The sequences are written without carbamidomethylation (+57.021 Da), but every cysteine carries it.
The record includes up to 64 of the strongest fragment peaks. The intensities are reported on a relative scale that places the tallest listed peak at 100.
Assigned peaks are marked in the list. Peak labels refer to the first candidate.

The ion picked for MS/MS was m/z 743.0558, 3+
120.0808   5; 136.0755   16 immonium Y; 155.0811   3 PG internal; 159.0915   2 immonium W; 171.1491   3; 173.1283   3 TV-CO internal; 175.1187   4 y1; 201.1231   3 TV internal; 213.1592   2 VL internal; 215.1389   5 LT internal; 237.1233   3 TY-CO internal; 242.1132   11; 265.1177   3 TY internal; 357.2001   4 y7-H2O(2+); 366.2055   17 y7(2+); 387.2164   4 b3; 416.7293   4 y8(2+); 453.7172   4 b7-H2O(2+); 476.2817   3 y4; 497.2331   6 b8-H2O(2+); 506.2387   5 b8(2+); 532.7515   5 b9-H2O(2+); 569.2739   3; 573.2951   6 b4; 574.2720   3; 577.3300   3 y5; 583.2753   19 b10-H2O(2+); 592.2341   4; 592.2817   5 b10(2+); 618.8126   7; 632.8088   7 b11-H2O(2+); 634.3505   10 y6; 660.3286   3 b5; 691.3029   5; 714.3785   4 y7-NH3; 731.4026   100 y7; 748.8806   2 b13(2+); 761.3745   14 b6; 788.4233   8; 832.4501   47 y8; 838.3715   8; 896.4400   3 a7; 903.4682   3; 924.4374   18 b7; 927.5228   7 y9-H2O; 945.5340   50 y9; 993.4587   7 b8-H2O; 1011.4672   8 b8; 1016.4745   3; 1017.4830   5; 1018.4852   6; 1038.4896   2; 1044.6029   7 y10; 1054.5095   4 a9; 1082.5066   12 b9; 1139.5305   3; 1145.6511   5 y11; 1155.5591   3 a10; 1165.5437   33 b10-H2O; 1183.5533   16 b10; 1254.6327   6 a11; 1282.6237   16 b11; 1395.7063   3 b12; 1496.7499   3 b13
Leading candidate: RMVWSTYSATVLTPGTTVTR (prob. 0.99)
Modified residues: none
Molecular formula: C98H159N27O30S
Theoretical neutral mass: 2226.1467 Da
Intensity explained: 87%
Cleavages seen: 15 of 19
Protein: Titin (TTN, Q8WZ42)
Species: Homo sapiens
Precursor neutral mass: 2226.146 Da
Order not fixed by the main ion series: R1-V3, T17-T19

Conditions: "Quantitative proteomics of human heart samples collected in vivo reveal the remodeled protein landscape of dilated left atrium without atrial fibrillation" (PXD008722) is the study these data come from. Organism: Homo sapiens. The sample: material: right atrium biopsy; clinical group: mitral valve regurgitation; fraction: 6. enzyme=trypsin. Instrument: Q Exactive; fragmentation: HCD.